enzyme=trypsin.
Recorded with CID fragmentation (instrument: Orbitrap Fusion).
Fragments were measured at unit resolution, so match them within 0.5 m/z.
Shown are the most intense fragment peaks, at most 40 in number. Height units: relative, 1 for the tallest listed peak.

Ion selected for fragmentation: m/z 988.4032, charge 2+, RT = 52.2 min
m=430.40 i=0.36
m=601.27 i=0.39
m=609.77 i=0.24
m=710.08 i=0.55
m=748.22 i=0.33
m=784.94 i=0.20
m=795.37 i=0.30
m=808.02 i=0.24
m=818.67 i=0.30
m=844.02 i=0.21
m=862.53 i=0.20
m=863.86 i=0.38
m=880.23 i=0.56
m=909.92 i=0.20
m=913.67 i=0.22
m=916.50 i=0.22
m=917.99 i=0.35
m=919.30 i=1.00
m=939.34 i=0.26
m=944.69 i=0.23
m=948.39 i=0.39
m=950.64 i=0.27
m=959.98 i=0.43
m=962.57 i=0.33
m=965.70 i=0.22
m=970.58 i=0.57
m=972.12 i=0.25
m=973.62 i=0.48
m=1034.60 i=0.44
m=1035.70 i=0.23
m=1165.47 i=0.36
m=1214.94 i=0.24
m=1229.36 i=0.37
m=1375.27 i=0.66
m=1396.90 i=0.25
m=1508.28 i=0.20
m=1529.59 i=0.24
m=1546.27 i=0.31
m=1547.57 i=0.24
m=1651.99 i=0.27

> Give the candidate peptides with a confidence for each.
M[Oxidation]C[Carbamidomethyl]EC[Carbamidomethyl]LTMDGNFGNPASR, highly likely; alternatively MC[Carbamidomethyl]EC[Carbamidomethyl]LTM[Oxidation]DGNFGNPASR, less likely
The site of the modification is ambiguous.

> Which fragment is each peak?
430.40 (y4) | 601.27 (y6) | 710.08 (b5) | 748.22 (y7) | 862.53 (y8) | 919.30 (y9) | 1034.60 (y10) | 1035.70 (y10 isotope) | 1165.47 (y11) | 1375.27 (b11) | 1529.59 (b13-NH3) | 1546.27 (b13)

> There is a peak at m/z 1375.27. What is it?
m/z 1375.27 is identified as b11, representing the first 11 residues (MCECLTMDGNF), charge 1+.

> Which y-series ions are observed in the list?
y4, y6, y7, y8, y9, y10 and y11.

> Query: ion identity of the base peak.
The ion at m/z 919.30 is y9, corresponding to the last 9 residues (GNFGNPASR), charge 1+.

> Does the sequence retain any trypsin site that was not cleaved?
None were missed.